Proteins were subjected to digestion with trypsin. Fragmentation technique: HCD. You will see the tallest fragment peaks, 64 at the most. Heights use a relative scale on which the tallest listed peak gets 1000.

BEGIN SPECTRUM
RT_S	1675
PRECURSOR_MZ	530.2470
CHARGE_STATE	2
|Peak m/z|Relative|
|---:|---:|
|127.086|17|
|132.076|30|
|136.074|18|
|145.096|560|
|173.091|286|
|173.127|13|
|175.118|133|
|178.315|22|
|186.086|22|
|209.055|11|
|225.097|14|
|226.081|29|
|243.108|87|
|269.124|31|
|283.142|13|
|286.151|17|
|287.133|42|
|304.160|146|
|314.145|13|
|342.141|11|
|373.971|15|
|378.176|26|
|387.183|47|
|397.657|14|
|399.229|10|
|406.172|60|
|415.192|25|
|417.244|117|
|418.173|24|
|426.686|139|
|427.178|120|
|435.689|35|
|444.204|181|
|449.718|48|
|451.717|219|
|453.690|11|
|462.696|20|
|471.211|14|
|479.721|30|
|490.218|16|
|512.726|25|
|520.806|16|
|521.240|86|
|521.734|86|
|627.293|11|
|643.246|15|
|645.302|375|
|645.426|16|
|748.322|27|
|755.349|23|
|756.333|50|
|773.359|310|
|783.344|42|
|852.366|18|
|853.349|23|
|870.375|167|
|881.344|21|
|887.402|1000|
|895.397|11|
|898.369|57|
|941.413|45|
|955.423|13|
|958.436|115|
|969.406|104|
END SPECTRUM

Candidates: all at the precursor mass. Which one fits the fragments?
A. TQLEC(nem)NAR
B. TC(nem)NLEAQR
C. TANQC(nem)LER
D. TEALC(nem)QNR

Candidate C: TANQC(nem)LER.

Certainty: almost certain, 99%
Matched peaks: 145.096 [a2]; 173.091 [b2]; 175.118 [y1]; 186.086 [internal AN]; 243.108 [internal NQ]; 269.124 [b3-H2O]; 286.151 [y2-H2O]; 287.133 [b3]; 304.160 [y2]; 314.145 [y4-H2O²⁺]; 378.176 [y5-H2O²⁺]; 387.183 [y5²⁺]; 399.229 [y3-H2O]; 415.192 [b4]; 417.244 [y3]; 435.689 [y6-NH3²⁺]; 444.204 [y6²⁺]; 471.211 [y7-NH3²⁺]; 479.721 [y7²⁺]; 521.240 [p-H2O²⁺]; 521.734 [p-NH3²⁺]; 627.293 [y4-H2O]; 643.246 [b5]; 645.302 [y4]; 755.349 [y5-H2O]; 756.333 [b6]; 773.359 [y5]; 870.375 [y6-NH3]; 887.402 [y6]; 941.413 [y7-NH3]; 958.436 [y7]